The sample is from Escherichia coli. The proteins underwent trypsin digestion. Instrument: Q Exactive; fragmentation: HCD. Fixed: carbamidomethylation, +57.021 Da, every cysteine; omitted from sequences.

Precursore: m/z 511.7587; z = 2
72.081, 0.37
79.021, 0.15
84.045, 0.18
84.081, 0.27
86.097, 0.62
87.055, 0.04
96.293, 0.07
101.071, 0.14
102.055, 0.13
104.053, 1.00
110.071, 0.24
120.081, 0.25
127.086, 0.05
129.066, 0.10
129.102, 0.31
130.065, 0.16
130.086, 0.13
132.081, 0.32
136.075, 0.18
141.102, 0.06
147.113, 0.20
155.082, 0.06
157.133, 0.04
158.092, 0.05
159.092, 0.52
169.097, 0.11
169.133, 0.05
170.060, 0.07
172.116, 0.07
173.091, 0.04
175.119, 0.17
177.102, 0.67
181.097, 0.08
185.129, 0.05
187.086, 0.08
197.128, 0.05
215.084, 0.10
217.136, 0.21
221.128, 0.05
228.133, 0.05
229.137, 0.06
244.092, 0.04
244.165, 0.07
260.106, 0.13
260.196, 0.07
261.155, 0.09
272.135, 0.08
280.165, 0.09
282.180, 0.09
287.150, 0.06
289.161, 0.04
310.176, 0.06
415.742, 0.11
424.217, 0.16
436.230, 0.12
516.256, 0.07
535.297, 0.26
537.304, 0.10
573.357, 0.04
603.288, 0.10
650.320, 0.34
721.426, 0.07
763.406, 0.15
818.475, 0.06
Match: GAMLDVFNR
Confidence: confident
Modified residues: none | Molecular formula: C44H71N13O13S | Theoretical neutral mass: 1021.5015 Da | Precursor error: +1.3 ppm | Share of listed intensity explained: 39% | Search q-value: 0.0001 | From protein: Glyoxylate/hydroxypyruvate reductase A (ghrA, Q8X9K1) | Protein positions: 247-255
Explained peaks: y1 175.119, y2 289.161, y3 436.230, y4 535.297, y5 650.320, y6 763.406, b2 129.066, b3 260.106, y1-NH3 158.092, y2-NH3 272.135, a2 101.071, immonium V 72.081, immonium L/I 86.097, immonium N 87.055, immonium M 104.053, immonium F 120.081